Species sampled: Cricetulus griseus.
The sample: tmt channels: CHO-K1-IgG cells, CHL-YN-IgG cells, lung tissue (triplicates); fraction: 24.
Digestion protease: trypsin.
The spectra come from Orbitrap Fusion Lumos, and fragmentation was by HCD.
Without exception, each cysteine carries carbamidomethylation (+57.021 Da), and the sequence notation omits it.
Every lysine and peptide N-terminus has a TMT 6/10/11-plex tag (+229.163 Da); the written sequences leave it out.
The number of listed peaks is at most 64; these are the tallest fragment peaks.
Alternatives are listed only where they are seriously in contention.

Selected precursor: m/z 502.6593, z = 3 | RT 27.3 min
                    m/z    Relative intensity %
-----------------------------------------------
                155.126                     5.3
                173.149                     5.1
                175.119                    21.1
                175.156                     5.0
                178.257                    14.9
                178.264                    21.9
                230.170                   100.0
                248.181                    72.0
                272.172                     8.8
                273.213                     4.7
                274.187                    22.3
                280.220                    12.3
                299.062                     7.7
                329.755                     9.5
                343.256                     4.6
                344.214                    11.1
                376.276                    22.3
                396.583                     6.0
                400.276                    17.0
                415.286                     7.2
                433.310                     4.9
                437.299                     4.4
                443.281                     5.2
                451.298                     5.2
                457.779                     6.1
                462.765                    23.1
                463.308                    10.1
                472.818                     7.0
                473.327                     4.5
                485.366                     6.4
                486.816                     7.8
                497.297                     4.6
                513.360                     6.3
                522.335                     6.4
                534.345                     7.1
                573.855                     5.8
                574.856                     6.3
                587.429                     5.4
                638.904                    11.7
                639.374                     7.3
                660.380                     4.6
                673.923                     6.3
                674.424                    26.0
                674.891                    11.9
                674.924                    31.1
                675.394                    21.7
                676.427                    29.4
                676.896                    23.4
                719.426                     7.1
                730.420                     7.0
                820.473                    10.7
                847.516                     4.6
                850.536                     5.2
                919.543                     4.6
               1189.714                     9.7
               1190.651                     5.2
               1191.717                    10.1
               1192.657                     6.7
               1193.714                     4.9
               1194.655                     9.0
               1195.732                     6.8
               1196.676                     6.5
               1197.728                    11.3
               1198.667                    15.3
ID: KVTGGAASK (90%)
Modified residues: only the fixed ones | Precursor error: +1.0 ppm | Protein match: Large ribosomal subunit protein uL29 (Rpl35, A0A8C2QIT5) | Protein positions: 36-44 | Taxon: Cricetulus griseus | Precursor neutral mass: 1504.956 Da | Termini: one end was not made by the enzyme | Order not shown by the fragments: none
Annotation: tag ion 230.170, y1 376.276, b5++ 451.298, y2 463.308, b6++ 486.816, b7++ 522.335, y3 534.345, b1 587.429, y6 719.426, y7 820.473, y8 919.543